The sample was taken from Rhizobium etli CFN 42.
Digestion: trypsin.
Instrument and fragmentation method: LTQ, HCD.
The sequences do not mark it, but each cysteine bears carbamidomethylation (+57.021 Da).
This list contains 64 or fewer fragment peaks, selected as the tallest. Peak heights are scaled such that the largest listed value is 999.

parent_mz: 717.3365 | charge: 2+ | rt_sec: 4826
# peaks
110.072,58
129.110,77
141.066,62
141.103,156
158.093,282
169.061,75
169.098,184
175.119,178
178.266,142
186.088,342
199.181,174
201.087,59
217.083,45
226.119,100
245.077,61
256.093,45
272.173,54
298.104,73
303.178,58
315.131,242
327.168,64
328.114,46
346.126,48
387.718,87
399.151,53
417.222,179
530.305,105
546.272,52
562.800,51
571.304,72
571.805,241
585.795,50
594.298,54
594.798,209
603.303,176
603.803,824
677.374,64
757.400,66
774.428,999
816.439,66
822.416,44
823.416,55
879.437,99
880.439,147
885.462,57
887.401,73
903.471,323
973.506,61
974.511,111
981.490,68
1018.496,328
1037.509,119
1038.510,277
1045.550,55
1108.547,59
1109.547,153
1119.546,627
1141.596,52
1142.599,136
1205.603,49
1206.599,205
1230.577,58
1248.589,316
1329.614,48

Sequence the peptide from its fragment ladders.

The neutral mass calculated from the precursor m/z 717.3365 and charge 2+ is 1432.658 Da.

With water plus a proton (19.018) as the starting point, the y ladder from the C-terminus reads:
y1 175.119: +156.101 = R
y2 303.178: +128.059 = Q
y3 417.222: +114.044 = N
y4 530.305: +113.083 = L/I
y5 677.374: +147.069 = F
y6 774.428: +97.054 = P
y7 903.471: +129.043 = E
y8 1018.496: +115.025 = D
y9 1119.546: +101.050 = T
y10 1248.589: +129.043 = E
The gap from the last y ion to the whole peptide (MH+) is 185.08, which corresponds to a gap (could be A + N, or G + Q, in either order)

For the b series, read from the N-terminus and start from a proton (1.007):
b2 186.088: +185.081 = a gap (could be A + N, or G + Q, in either order)
b3 315.131: +129.043 = E

Sequence with mass gaps: [gap 185.081]ETDEPFLNQR. Read L as L or I.

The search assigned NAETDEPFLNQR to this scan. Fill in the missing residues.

185.081 = NA (calculated 185.080)
Total: 1432.658 Da calculated, 1432.658 Da from the precursor.

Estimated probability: 99%
Assigned peaks: a2 = 158.093, b2-NH3 = 169.061, y1 = 175.119, b2 = 186.088, internal AE = 201.087, internal TD = 217.083, internal DE = 245.077, b3-NH3 = 298.104, y2 = 303.178, b3 = 315.131, internal ETD-H2O = 328.114, internal ETD = 346.126, y6++ = 387.718, b4-NH3 = 399.151, y3 = 417.222, y4 = 530.305, y5 = 677.374, y6-NH3 = 757.400, y6 = 774.428, y7-H2O = 885.462, y7 = 903.471, y8 = 1018.496, y9 = 1119.546, y10-H2O = 1230.577, y10 = 1248.589
Likely also present: LIPAGTGGTM(+15.99)TQIR (2+, m/z 716.38): y7 = 822.416, y8 = 879.437, y10 = 1037.509, y11 = 1108.547, y12 = 1205.603